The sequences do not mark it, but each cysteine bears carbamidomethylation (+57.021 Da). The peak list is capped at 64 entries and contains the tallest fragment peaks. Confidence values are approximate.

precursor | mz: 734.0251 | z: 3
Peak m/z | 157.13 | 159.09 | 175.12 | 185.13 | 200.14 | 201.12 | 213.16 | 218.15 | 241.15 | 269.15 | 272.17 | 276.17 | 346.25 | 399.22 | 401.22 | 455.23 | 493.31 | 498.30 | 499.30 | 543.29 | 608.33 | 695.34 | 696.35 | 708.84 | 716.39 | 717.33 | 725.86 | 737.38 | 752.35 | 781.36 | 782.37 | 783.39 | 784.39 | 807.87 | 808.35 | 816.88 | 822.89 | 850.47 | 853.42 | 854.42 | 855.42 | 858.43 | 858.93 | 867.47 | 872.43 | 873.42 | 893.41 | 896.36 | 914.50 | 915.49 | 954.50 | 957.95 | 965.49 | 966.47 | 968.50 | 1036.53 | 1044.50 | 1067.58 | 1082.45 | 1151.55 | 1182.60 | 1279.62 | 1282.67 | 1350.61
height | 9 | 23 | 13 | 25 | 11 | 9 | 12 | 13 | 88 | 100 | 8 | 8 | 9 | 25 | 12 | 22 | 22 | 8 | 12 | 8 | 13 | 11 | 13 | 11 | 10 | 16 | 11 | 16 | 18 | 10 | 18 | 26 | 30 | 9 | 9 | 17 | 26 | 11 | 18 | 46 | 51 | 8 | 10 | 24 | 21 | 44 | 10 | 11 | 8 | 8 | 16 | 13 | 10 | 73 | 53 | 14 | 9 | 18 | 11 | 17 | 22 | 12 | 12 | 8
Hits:
1) [Delta:H(2)C(2)]-IEWLESHQDADIEDFKAK (confidence 80%)
Annotation:
159.09: imm W
200.14: y2-H2O
201.12: y2-NH3
218.15: y2
241.15: a2
269.15: b2
276.17: FK internal
346.25: y3
455.23: b3
493.31: y4
608.33: y5
708.84: y12^2+
737.38: y6
752.35: y13^2+
784.39: b6
807.87: y14-H2O^2+
808.35: y14-NH3^2+
816.88: y14^2+
850.47: y7
873.42: y15^2+
957.95: y16-NH3^2+
965.49: y8
966.47: y16^2+
1036.53: y9
1151.55: y10
1279.62: y11
1350.61: b11

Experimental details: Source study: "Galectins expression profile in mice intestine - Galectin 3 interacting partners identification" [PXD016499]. The sample was prepared from Mus musculus. The proteins underwent trypsin digestion. These are HCD spectra.